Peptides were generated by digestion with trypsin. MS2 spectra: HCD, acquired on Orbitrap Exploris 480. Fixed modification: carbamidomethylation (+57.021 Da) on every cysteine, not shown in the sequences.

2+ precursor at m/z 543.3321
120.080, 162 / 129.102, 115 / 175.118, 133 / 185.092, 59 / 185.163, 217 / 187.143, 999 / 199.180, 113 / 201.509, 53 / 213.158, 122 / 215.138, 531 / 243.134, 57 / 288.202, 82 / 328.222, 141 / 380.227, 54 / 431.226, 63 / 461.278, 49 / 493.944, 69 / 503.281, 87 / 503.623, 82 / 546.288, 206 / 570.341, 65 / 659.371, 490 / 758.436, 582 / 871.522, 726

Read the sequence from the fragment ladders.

The precursor ion at m/z 543.3321 carries charge 2+, so its neutral mass is 1084.650 Da.

Stepping through the y ions from the C-terminus, beginning from water plus a proton (19.018):
y1 175.118: +156.100 = R
y2 288.202: +113.084 = L/I
y4 546.288: +258.086 = a gap consistent with E + E
y5 659.371: +113.083 = L/I
y6 758.436: +99.065 = V
y7 871.522: +113.086 = L/I
MH+ - last y ion: 214.13 = a gap (could be L/I + T, in either order)

b series | from N-terminus | start H+ (1.007):
b2 215.138: +214.131 = a gap (could be L/I + T, in either order)
b3 328.222: +113.084 = L/I

Reading, N- to C-terminus: <gap 214.131>LVL<gap 258.086>LR (unresolved stretches are given as masses). L is written for L/I.

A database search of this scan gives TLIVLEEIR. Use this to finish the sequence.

214.131: TL, 214.132 by calculation
258.086: EE, 258.085 by calculation
Total: 1084.649 Da calculated, 1084.650 Da from the precursor.

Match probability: 99%
Ions assigned:
ion	m/z
y1	175.118
y2	288.202
y4	546.288
y5	659.371
y6	758.436
y7	871.522
b2	215.138
b3	328.222
a2	187.143
IV-CO internal	185.163
IV internal	213.158
LE internal	243.134